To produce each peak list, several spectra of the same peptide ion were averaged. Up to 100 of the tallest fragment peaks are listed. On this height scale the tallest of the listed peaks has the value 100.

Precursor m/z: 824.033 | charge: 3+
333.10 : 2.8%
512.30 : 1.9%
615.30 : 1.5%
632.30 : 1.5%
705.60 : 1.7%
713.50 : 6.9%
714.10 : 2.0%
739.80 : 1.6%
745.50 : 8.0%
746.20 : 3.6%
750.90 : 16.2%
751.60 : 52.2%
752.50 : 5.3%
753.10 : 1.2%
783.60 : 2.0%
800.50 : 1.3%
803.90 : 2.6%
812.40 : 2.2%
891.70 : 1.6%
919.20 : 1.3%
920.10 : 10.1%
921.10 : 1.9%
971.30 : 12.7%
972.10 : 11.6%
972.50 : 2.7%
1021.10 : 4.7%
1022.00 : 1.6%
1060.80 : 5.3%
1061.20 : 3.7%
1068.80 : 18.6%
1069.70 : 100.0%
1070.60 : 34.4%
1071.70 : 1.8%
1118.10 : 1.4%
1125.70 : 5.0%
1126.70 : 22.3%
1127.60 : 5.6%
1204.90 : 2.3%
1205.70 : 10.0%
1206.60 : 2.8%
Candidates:
- AFNPVCGTDGVTYDNECLLCAHK (90%)
Modified residues: none
Intensity explained: 59%
Cleavages seen: 6 of 22
Protein's organism: Gallus gallus
Stretches of unproven order: A1-F2, G7-D9, G10-K23
Annotation: 333.10 is b3 | 632.30 is b6 | 713.50 is y20^3+ | 745.50 is y21-18^3+ | 751.60 is y21^3+ | 783.60 is y14^2+ | 920.10 is y17^2+ | 971.30 is y18^2+ | 1021.10 is y19^2+ | 1069.70 is y20^2+ | 1126.70 is y21^2+

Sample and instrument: The specimen is from Gallus gallus. The spectra were recorded with CID fragmentation. The fragment scans are low resolution (about ±0.5 m/z).